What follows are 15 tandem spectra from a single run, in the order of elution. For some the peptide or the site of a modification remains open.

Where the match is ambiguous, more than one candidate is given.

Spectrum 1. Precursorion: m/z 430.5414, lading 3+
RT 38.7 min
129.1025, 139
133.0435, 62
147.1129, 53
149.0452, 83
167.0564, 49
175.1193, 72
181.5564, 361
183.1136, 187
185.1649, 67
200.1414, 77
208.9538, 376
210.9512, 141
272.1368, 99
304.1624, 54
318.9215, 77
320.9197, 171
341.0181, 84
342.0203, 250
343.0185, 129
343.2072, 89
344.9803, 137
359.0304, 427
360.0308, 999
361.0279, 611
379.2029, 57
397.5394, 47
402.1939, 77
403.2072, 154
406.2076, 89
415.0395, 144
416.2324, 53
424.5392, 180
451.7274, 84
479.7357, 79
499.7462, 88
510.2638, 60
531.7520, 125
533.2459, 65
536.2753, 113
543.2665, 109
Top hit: QVC(cam)VM(ox)IHSGSR
Confidence in the match: 70%
Alternative assignments: none in contention
Fragment annotation: 133.0435 Imm-C(cam), 175.1193 y1, 200.1414 a2, 272.1368 y5 2+, 402.1939 y7 2+, 406.2076 y4, 424.5392 parent-H2O 3+, 451.7274 y8 2+, 499.7462 y9-CH4SO 2+, 531.7520 y9 2+, 543.2665 y5

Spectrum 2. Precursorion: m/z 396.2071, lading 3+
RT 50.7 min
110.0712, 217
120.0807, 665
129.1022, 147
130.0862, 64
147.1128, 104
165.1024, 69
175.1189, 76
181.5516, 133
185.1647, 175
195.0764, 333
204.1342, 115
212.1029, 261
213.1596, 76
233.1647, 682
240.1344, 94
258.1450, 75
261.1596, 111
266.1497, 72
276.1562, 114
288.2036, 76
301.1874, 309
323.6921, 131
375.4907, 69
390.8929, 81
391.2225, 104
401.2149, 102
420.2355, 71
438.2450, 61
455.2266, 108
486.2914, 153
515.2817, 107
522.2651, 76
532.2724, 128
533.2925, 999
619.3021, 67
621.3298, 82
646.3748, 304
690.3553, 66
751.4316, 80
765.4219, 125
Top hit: KPGD(cam)LSDELR
Confidence in the match: 30%
Alternative assignments: none in contention
Fragment annotation: 175.1189 y1, 266.1497 b3-NH3, 288.2036 y2, 455.2266 b4, 532.2724 y4, 619.3021 y5

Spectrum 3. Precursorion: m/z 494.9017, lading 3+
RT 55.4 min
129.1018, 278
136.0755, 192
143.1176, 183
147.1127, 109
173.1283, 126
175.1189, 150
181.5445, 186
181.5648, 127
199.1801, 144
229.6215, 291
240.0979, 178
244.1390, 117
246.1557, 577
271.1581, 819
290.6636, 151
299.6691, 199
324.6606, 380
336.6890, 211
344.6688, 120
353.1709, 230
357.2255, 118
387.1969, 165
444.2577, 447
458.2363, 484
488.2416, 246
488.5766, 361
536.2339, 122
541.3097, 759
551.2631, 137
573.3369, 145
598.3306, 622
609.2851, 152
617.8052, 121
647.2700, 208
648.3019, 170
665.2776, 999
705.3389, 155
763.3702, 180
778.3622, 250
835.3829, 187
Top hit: KDYEEIGP(ox)SIC(cam)R
Confidence in the match: 30%
Alternative assignments: none in contention
Fragment annotation: 136.0755 Imm-Y, 175.1189 y1, 324.6606 y5 2+, 353.1709 y6 2+, 536.2339 b4, 647.2700 b5-H2O, 665.2776 b5, 705.3389 y6, 778.3622 b6, 835.3829 b7

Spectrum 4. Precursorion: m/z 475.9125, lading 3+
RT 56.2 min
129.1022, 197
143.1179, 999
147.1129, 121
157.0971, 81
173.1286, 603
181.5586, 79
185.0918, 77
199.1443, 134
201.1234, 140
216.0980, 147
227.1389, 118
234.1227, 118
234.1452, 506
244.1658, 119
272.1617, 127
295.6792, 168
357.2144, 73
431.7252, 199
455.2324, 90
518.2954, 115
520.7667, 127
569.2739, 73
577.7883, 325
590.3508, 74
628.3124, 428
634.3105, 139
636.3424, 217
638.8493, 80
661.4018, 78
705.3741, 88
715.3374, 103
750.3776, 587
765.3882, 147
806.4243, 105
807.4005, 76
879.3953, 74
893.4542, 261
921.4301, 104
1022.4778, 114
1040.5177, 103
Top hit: (cam)-ITNFSTDIKDSK
Confidence in the match: 80%
Alternative assignments: none in contention
Fragment annotation: 129.1022 y1-H2O, 143.1179 a1, 147.1129 y1, 216.0980 internal TN, 234.1452 y2, 244.1658 a2, 272.1617 b2, 295.6792 y5 2+, 357.2144 internal DIK, 520.7667 y9 2+, 569.2739 y10-NH3 2+, 577.7883 y10 2+, 590.3508 y5, 628.3124 y11 2+, 705.3741 y6, 806.4243 y7, 893.4542 y8, 1040.5177 y9

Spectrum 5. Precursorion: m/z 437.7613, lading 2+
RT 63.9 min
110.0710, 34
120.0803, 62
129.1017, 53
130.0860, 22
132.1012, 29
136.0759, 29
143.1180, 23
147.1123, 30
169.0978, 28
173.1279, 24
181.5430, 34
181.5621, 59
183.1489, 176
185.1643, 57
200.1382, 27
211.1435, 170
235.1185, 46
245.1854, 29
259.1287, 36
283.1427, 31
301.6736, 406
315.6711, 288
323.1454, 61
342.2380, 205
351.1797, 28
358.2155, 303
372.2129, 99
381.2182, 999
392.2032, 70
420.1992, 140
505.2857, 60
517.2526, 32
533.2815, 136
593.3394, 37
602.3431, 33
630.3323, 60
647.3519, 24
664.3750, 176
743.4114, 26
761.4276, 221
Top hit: LPANHPLL
Confidence in the match: 99%
Alternative assignments: none in contention
PTMs: none | Mass error: +0.9 ppm | Explained intensity: 71% | Bonds covered: 6 of 7 | Order not shown by the fragments: N4-H5
Fragment annotation: 110.0710 Imm-H, 132.1012 y1, 169.0978 internal PA, 183.1489 a2, 211.1435 b2, 235.1185 internal HP, 245.1854 y2, 315.6711 b6 2+, 323.1454 internal ANH, 342.2380 y3, 372.2129 b7 2+, 381.2182 y7 2+, 420.1992 internal PANH, 505.2857 a5, 517.2526 internal PANHP, 533.2815 b5, 593.3394 y5, 602.3431 a6, 630.3323 b6, 647.3519 y6-NH3, 664.3750 y6, 743.4114 b7, 761.4276 y7

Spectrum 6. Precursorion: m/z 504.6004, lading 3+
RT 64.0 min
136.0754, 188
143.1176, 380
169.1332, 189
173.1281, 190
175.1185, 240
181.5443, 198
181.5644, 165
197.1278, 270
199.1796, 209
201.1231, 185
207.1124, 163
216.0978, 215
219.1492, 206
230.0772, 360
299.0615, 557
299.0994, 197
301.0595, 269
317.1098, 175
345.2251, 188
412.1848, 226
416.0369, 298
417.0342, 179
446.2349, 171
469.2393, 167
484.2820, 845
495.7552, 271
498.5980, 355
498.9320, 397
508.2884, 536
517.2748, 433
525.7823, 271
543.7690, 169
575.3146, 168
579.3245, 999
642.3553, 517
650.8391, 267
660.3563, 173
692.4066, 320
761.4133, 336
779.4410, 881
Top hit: no reliable match

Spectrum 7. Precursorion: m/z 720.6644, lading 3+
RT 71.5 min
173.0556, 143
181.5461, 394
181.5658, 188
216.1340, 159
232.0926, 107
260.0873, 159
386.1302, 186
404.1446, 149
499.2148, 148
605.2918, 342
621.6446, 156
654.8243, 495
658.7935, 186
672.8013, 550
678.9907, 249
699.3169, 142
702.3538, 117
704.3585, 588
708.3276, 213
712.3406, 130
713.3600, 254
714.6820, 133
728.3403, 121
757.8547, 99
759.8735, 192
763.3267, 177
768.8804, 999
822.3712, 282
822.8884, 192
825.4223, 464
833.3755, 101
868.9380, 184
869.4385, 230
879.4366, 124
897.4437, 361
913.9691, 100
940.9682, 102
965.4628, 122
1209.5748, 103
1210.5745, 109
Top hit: DGSGSIEVVGSGQW(ox)HNINC(cam)K
Confidence in the match: 25%
Alternative assignments: DGSGSIEVVGSGQWH(ox)NINC(cam)K (confidence 10%)
Fragment annotation (first sequence): 173.0556 b2, 232.0926 a3, 260.0873 b3, 386.1302 b5-H2O, 404.1446 b5, 499.2148 b6-H2O, 658.7935 y11 2+, 699.3169 y12-H2O 2+, 708.3276 y12 2+, 757.8547 y13 2+

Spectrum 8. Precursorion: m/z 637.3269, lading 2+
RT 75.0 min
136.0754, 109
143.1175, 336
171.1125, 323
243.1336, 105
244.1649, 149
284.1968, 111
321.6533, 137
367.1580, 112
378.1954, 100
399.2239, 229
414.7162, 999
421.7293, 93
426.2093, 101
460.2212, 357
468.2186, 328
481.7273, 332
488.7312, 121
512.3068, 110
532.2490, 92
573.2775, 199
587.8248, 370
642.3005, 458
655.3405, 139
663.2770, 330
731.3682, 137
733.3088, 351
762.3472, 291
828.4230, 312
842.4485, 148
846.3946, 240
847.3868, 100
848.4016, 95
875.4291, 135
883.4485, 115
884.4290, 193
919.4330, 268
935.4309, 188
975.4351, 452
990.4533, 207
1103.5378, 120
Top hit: no confident match

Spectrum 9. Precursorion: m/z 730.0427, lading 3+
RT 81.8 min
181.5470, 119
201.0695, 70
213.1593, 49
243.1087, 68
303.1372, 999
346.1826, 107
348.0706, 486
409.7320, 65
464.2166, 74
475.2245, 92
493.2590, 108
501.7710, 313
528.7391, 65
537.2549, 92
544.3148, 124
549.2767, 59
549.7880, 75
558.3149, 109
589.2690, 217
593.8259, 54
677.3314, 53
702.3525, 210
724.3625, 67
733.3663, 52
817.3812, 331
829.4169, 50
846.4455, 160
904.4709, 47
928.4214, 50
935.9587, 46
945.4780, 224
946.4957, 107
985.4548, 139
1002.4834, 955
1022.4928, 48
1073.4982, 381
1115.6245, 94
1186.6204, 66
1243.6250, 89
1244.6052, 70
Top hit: NQAK(cam)FSLVGIAGQDLNEGNR
Confidence in the match: 60%
Alternative assignments: none in contention
Fragment annotation: 213.1593 internal LV, 243.1087 b2, 346.1826 y3, 464.2166 y8-H2O 2+, 475.2245 y4, 493.2590 b9-NH3 2+, 501.7710 b9 2+, 528.7391 y10-NH3 2+, 537.2549 y10 2+, 558.3149 b10 2+, 589.2690 y5, 593.8259 b11 2+, 702.3525 y6, 724.3625 parent-NH3 3+, 733.3663 b6, 817.3812 y7, 829.4169 b7-NH3, 846.4455 b7, 928.4214 y8-NH3, 1073.4982 y10, 1115.6245 b10

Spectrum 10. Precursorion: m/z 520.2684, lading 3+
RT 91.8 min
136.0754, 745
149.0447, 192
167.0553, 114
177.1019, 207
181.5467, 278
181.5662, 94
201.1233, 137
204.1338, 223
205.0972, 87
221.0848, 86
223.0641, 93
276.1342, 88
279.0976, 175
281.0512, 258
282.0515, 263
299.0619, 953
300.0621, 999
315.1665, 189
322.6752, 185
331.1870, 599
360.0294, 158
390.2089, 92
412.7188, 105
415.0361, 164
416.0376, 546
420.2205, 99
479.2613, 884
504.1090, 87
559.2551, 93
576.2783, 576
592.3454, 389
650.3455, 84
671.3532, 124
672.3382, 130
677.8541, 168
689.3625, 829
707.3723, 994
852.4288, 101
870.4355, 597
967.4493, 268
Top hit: no reliable match

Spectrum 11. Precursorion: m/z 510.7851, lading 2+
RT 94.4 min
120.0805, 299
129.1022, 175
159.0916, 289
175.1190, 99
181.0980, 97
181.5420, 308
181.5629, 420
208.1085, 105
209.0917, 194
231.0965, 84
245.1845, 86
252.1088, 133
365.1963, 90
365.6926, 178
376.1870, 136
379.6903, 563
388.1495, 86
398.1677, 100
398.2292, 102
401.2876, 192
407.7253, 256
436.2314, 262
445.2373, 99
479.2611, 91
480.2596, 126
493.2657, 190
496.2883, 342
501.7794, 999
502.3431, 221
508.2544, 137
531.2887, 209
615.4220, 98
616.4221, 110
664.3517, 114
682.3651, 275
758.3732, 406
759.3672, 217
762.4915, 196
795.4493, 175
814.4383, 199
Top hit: QPLWNHLL
Confidence in the match: 99%
Alternative assignments: none in contention
PTMs: none | Mass error: +0.4 ppm | Explained intensity: 50% | Bonds covered: 5 of 7 | Order not shown by the fragments: Q1-P2, N5-H6
Fragment annotation: 159.0916 Imm-W, 208.1085 b2-H2O, 209.0917 b2-NH3, 245.1845 y2, 252.1088 internal NH, 379.6903 b6-H2O 2+, 398.2292 y6 2+, 436.2314 b7-H2O 2+, 445.2373 b7 2+, 479.2611 y4-NH3, 496.2883 y4, 501.7794 parent-H2O 2+, 508.2544 b4-NH3, 682.3651 y5, 758.3732 b6-H2O, 795.4493 y6

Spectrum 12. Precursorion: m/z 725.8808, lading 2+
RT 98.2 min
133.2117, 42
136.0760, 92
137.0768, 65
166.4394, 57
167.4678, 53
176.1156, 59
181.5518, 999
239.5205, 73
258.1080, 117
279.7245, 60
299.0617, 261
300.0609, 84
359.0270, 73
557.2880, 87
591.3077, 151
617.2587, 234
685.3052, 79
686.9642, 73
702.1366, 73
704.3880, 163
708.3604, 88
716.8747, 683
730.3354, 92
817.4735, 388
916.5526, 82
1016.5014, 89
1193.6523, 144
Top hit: QEYNVLLDTLSR
Confidence in the match: 90%
Alternative assignments: none in contention
PTMs: none | Mass error: +0.5 ppm | Explained intensity: 48% | Bonds covered: 5 of 11 | Order not shown by the fragments: Q1-E2, Y3-N4, D8-R12
Fragment annotation: 136.0760 Imm-Y, 258.1080 b2, 591.3077 y5, 617.2587 b5-NH3, 704.3880 y6, 716.8747 parent-H2O 2+, 730.3354 b6-NH3, 817.4735 y7, 916.5526 y8, 1193.6523 y10

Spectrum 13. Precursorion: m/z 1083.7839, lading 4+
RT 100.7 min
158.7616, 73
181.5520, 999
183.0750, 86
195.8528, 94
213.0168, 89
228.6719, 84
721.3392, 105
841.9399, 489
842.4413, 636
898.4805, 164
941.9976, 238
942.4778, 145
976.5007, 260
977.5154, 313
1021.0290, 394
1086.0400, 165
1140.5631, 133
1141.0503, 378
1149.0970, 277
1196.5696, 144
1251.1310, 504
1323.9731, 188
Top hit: NTFPLAHMP(ox)GAFSESNIGFQQSASLPPYFSQGPGNRPPLR selected as M+1
Confidence in the match: 35%
Alternative assignments: NTFPLAHM(ox)PGAFSESNIGFQQSASLPPYFSQGPGNRPPLR selected as M+1 (confidence 20%)
Fragment annotation (first sequence): 841.9399 y15 2+, 842.4413 y15 2+ iso1, 898.4805 y16 2+, 941.9976 y17 2+, 977.5154 y18 2+, 1021.0290 y19 2+, 1140.5631 y32 3+, 1149.0970 y21 2+, 1251.1310 y23 2+

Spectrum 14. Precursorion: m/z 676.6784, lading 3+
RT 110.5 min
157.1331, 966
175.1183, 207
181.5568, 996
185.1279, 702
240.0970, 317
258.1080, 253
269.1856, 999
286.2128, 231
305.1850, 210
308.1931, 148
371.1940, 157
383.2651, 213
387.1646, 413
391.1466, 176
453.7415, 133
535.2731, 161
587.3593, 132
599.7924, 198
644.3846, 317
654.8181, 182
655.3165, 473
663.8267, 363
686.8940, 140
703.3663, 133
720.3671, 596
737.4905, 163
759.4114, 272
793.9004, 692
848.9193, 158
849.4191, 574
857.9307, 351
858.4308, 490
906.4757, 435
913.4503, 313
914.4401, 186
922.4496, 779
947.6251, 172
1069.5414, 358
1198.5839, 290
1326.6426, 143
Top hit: ALEQFLQEYFDGNLK(cam)R
Confidence in the match: 65%
Alternative assignments: none in contention
Fragment annotation: 157.1331 a2, 175.1183 y1, 185.1279 b2, 240.0970 internal EQ-H2O, 258.1080 internal EQ, 371.1940 internal LEQ, 453.7415 y7 2+, 535.2731 y8 2+, 587.3593 y4, 599.7924 y9 2+, 644.3846 y5, 654.8181 y10-H2O 2+, 655.3165 y10-NH3 2+, 663.8267 y10 2+, 720.3671 y11 2+, 759.4114 y6, 793.9004 y12 2+, 848.9193 y13-H2O 2+, 849.4191 y13-NH3 2+, 857.9307 y13 2+, 858.4308 y13 2+ iso1, 906.4757 y7, 913.4503 y14-H2O 2+, 922.4496 y14 2+, 1069.5414 y8, 1198.5839 y9, 1326.6426 y10

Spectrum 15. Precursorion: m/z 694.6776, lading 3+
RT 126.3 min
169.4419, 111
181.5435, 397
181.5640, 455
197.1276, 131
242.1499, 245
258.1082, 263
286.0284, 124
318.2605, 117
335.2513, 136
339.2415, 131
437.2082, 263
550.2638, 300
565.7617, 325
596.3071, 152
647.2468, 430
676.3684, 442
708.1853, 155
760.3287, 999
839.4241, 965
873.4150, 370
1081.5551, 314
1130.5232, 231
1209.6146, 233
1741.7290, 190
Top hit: (cam)-NM(ox)AEQIIQEIYSQVQSK
Confidence in the match: 25%
Alternative assignments: NM(ox)AE(cam)QIIQEIYSQVQSK (confidence 10%)
Fragment annotation (first sequence): 242.1499 internal QI, 258.1082 internal EQ, 596.3071 y10-H2O 2+, 647.2468 b5, 676.3684 y6, 760.3287 b6, 839.4241 y7, 873.4150 b7, 1081.5551 y9, 1130.5232 b9, 1209.6146 y10

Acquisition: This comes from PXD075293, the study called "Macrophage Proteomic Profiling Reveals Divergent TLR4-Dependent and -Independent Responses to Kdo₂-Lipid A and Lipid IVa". Sample origin: Mus musculus. Immortalized mouse bone-marrow-derived macrophages were stimulated with hexa-acylated Kdo2-lipid A or tetra-acylated lipid IVa extracellularly, by transfection, or by Pam3CSK4 priming followed by transfection (non-canonical inflammasome stimulation), and profiled by label-free proteomics. These runs are a pilot comparing acyloxyacyl hydrolase (AOAH) knockout and wild-type macrophages under double stimulation with Kdo2-lipid A. The digesting enzyme was trypsin. Mass spectrometer LTQ Orbitrap Elite, fragmentation HCD.